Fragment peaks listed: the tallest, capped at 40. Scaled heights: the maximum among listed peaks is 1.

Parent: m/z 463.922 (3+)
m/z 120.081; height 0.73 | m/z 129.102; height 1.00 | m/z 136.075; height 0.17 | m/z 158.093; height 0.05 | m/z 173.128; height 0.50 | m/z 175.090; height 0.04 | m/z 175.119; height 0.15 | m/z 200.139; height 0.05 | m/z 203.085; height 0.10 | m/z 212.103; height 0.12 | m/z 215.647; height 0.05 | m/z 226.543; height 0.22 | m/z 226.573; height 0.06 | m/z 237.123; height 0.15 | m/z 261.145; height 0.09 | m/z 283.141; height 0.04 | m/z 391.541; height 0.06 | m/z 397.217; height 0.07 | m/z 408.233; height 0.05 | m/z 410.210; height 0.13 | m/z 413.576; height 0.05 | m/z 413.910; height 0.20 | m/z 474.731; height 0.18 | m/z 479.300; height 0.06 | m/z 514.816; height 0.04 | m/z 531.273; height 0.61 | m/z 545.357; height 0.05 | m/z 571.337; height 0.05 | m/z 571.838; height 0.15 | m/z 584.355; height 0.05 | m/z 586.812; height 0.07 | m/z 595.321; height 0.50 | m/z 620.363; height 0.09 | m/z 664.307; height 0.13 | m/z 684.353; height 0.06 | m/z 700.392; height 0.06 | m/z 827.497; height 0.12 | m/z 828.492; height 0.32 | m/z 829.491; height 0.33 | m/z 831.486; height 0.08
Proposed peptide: SLKLEMEEVRR - 99%
Molecular formula: C58H104N18O19S; Monoisotopic mass: 1388.7446 Da; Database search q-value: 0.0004; Protein: Glycerol-3-phosphate dehydrogenase [NAD(P)+] (gpsA, H9UCW9); Organism: Fervidobacterium pennivorans; Residues the ladder does not order: S1-L2, M6-E8, V9-R10
Fragment annotation:
y1-NH3	158.093
a2	173.128
y1	175.119
y3 2+	215.647
y9 3+	397.217
y6 2+	410.210
y7 2+	474.731
y8 2+	531.273
y9-NH3 2+	586.812
y9 2+	595.321

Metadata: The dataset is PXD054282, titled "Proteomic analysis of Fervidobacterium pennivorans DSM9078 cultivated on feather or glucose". Source species: Fervidobacterium pennivorans DSM 9078. The sample: strain: DSM 9078; genome: CP003260. Proteins were proteolysed with trypsin. Instrument for these spectra: Orbitrap Exploris 480.